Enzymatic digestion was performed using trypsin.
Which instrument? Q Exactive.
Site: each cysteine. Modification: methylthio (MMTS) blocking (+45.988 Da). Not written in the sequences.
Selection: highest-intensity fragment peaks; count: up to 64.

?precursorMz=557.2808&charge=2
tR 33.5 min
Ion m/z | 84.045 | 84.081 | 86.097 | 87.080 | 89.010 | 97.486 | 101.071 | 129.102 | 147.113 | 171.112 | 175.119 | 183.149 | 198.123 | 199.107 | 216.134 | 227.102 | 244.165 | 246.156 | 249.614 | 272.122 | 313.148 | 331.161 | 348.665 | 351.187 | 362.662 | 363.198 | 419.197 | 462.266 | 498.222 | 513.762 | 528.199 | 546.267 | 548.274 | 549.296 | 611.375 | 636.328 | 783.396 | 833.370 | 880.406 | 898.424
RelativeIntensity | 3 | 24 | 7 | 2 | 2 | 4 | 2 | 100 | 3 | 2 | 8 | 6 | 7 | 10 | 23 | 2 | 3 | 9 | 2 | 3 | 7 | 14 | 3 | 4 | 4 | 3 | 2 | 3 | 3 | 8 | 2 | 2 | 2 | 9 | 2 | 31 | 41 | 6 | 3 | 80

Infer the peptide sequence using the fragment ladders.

The precursor at m/z 557.2808 with charge 2+ has a neutral mass of 1112.547 Da.

y ladder from the C-terminus, baseline water + proton = 19.018:
y1 175.119: +156.101 = R
y3 363.198: +188.079 = a gap that could be G + M, or S + T
y4 462.266: +99.068 = V
y5 549.296: +87.030 = S
y6 636.328: +87.032 = S
y7 783.396: +147.068 = F
y8 898.424: +115.028 = D
Last y ion to whole peptide (MH+): 215.13 = a gap that could be K + S

Starting from a proton (1.007), the b series reads from the N-terminus:
b2 216.134: +215.127 = a gap that could be K + S
b3 331.161: +115.027 = D

That gives <215.127>DFSSV<188.079>R; these steps do not settle the rest.

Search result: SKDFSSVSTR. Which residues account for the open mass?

215.127: SK, 215.127 by calculation
188.079: ST, 188.080 by calculation
Whole peptide: calculated 1112.546 Da, measured 1112.547.

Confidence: 99%
Peaks accounted for:
  84.081 Imm-K-17
  175.119 y1
  198.123 b2-18
  199.107 b2-17
  216.134 b2
  313.148 b3-18
  331.161 b3
  363.198 y3
  462.266 y4
  513.762 y9^2+
  548.274 precursor-18^2+
  549.296 y5
  636.328 y6
  783.396 y7
  880.406 y8-18
  898.424 y8